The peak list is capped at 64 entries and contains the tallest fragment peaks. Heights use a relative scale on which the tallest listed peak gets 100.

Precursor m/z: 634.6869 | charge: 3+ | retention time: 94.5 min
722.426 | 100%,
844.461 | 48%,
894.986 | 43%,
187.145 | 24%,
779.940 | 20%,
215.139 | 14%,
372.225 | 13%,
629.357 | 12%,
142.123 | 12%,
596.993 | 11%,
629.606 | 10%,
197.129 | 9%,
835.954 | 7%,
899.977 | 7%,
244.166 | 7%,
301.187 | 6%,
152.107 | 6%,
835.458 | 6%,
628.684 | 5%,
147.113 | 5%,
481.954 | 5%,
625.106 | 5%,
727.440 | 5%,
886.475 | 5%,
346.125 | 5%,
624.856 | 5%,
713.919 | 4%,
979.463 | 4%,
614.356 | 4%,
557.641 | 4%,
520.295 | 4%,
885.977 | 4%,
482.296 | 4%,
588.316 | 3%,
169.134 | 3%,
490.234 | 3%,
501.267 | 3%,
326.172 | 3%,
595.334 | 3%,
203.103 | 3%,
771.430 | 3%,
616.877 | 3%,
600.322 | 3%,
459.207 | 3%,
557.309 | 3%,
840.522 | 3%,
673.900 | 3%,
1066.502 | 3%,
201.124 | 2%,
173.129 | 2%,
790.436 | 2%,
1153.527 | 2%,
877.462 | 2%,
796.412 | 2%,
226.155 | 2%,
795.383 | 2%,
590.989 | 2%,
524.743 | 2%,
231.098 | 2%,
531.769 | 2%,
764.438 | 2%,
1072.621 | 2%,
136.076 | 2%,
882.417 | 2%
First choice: LTEDPNHRVLLLEAGPK (prob. 0.99)
Modified residues: none | Molecular formula: C84H140N24O26 | Calculated mass: 1901.0371 Da | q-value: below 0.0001 | From protein: Choline dehydrogenase, mitochondrial (Chdh, Q8BJ64) | Order not fixed by the main ion series: H7-V9
Assignments: y1 at 147.113 | y2 at 244.166 | y3 at 301.187 | y4 at 372.225 | y5 at 501.267 | y6 at 614.356 | y7 at 727.440 | y8 at 840.522 | y11(2+) at 616.877 | y12(2+) at 673.900 | y13(2+) at 722.426 | y14(2+) at 779.940 | y14(3+) at 520.295 | y15(2+) at 844.461 | y16(2+) at 894.986 | y16(3+) at 596.993 | b2 at 215.139 | b4 at 459.207 | b9(2+) at 531.769 | b10(2+) at 588.316 | y2-18 at 226.155 | y13-17(2+) at 713.919 | y14-17(2+) at 771.430 | y15-18(2+) at 835.458 | y15-17(2+) at 835.954 | y16-18(2+) at 885.977 | y16-17(2+) at 886.475 | b2-18 at 197.129 | b3-18 at 326.172 | a2 at 187.145 | precursor-18(3+) at 628.684 | internal TE-28 at 203.103 | internal TE at 231.098 | internal TED at 346.125

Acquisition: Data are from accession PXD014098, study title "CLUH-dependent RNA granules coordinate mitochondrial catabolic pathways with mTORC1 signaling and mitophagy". Species of origin: Mus musculus. Sample details: material: primary hepatocytes; genotype: liver-specific Cluh knockout. The protein sample was treated with trypsin for digestion. Fragmentation was carried out by HCD, with Q Exactive as the instrument.